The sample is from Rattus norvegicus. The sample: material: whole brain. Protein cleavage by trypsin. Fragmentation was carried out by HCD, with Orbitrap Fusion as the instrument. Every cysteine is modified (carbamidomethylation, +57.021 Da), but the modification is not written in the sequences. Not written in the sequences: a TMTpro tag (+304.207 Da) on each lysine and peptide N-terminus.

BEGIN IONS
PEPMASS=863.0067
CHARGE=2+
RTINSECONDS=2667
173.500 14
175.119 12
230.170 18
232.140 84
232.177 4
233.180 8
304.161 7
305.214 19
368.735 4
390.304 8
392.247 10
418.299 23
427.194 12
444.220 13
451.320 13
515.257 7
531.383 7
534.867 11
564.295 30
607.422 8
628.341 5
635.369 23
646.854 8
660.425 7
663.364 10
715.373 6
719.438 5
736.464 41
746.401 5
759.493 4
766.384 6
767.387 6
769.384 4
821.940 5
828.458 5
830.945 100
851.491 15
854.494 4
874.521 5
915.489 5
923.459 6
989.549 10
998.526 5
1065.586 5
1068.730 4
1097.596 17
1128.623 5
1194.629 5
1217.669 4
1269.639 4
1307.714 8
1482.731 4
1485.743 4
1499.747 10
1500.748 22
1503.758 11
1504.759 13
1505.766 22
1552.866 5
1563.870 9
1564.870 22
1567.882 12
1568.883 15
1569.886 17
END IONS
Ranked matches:
1. LIEVDDERK (0.99)
Formula: C63[13C]14H131N15[15N]4O24
Calculated mass: 1723.9965 Da
Intensity explained: 23%
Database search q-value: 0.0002
Neutral mass: 1723.999 Da
Peak annotations: 451.320 (y1), 607.422 (y2), 736.464 (y3), 851.491 (y4), 1065.586 (y6), 1194.629 (y7), 1307.714 (y8), 418.299 (b1), 531.383 (b2), 660.425 (b3), 759.493 (b4), 874.521 (b5), 989.549 (b6), 719.438 (y3-NH3), 390.304 (a1), 854.494 (parent-NH3++), 305.214 (intact tag)